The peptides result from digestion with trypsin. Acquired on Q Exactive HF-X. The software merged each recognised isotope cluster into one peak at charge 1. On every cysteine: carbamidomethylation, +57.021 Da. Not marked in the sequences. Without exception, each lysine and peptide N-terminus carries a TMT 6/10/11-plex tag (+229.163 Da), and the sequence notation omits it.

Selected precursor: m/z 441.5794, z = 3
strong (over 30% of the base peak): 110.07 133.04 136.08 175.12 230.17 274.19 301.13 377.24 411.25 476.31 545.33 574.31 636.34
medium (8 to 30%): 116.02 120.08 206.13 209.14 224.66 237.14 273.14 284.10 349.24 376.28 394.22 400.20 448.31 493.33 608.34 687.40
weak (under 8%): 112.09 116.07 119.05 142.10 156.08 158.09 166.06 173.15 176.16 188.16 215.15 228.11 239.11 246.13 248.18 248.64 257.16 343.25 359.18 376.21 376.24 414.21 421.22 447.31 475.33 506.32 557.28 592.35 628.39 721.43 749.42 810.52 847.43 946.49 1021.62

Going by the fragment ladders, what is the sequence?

The precursor ion (m/z 441.5794, charge 3+) has a neutral mass of 1321.716 Da.

Here is the y series, read from the C-terminus and starting from water plus a proton (19.018):
y1 175.12: +156.10 = R
y2 274.19: +99.07 = V
y3 411.25: +137.06 = H
y4 574.31: +163.06 = Y
y5 687.40: +113.09 = L/I
y6 847.43: +160.03 = C(+57.02)
y7 946.49: +99.06 = V
What remains between the final y ion and the whole peptide (MH+)? 376.23 = F with the terminal +229.16

The b ions, taken from the N-terminus, build up from a proton (1.007):
b1 377.24: +376.23 = F with the terminal +229.16
b2 476.31: +99.07 = V
b3 636.34: +160.03 = C(+57.02)
b4 749.42: +113.08 = L/I

FVCIYHVR matches; calculated mass 1321.717 Da. The ladders do not distinguish L from I.

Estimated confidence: 0.99
Fragment matches: b2 at 476.31, b1 at 377.24, Imm-Y at 136.08, y4 at 574.31, b3 at 636.34, y1 at 175.12, y3 at 411.25, Imm-H at 110.07, Imm-C(cam) at 133.04, intact tag at 230.17, int(YH) at 301.13, y2 at 274.19, a3 at 608.34, a1 at 349.24, y3++ at 206.13, a2 at 448.31, int(HV) at 237.14, int(HV-CO) at 209.14, y3-NH3 at 394.22, Imm-F at 120.08, y5 at 687.40, int(YH-CO) at 273.14, int(YHV) at 400.20, b4 at 749.42, y1-NH3 at 158.09, y4-NH3 at 557.28, y2-NH3 at 257.16, a4 at 721.43, y6 at 847.43, int(IYH) at 414.21, Imm-R-NH3 at 112.09, y7 at 946.49